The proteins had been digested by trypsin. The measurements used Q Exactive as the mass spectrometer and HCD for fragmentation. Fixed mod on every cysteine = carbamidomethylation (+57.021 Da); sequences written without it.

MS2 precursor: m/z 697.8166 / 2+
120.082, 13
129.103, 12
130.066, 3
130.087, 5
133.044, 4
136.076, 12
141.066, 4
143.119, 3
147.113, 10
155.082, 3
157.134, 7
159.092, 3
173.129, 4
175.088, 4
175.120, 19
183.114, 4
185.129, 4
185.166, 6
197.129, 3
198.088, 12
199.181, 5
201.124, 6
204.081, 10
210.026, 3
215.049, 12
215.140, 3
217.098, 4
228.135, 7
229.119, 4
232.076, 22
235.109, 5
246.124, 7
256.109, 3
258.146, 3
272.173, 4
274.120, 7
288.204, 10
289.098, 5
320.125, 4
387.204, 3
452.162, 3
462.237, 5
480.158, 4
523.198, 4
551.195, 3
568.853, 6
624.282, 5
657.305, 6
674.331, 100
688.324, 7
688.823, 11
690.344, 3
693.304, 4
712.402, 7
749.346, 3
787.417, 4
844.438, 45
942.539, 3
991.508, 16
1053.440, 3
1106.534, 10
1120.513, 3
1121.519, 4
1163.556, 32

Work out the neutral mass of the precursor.
The m/z less the proton mass (1.00728), all multiplied by 2, is 1393.619 Da.

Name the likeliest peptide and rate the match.
1) ACGN(+0.98)FGIPCELR (99%)

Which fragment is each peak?
y1	175.120
y2	288.204
y5	674.331
y6	787.417
y7	844.438
y8	991.508
y9	1106.534
y10	1163.556
b2	232.076
b3	289.098
b5	551.195
y5-17	657.305
a2	204.081
a5	523.198
internal GN(+0.98)F	320.125
internal CGN(+0.98)F	480.158
immonium F	120.082
immonium C(cam)	133.044

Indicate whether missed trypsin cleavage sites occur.
No.